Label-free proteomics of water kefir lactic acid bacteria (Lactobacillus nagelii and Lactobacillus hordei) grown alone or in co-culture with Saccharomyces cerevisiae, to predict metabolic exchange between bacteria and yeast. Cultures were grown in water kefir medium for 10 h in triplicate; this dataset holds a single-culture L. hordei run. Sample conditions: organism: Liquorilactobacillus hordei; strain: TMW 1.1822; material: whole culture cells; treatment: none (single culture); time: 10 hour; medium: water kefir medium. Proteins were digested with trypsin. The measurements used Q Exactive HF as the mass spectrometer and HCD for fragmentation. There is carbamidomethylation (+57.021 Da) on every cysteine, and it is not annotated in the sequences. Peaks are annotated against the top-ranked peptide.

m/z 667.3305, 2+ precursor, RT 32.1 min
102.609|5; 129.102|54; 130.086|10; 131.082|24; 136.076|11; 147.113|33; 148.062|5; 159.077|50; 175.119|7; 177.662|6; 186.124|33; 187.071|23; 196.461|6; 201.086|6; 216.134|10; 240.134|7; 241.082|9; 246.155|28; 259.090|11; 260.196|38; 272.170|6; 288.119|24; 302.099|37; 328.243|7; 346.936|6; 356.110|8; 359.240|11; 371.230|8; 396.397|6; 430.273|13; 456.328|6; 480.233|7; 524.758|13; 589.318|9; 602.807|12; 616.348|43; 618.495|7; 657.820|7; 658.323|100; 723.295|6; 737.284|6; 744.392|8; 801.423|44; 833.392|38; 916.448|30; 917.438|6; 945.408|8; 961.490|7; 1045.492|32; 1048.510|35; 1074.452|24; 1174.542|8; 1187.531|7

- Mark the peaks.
  147.113 is y1+, 260.196 is y2+, 589.318 is y5+, 833.392 is y7+, 961.490 is y8+, 1048.510 is y9+, 524.758 is y9++, 602.807 is y11++, 187.071 is b2+, 945.408 is b9+, 1074.452 is b10+, 1187.531 is b11+, 129.102 is y1-H2O+, 130.086 is y1-NH3+, 371.230 is y3-H2O+, 159.077 is a2+, 658.323 is prec-H2O++, 201.086 is int(EA), 216.134 is int(SK), 241.082 is int(EE-H2O), 259.090 is int(EE)

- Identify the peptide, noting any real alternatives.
  1. EGVSKDEAEEIK [99%]

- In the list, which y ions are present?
  y1, y2, y5, y7, y8, y9 and y11.

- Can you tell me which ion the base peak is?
  For m/z 658.323, the assignment is prec-H2O++: the whole peptide after loss of water.

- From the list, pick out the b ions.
  b2, b9, b10 and b11.

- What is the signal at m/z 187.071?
  m/z 187.071 is due to b2+, that is, the first 2 residues (EG), charge 1+.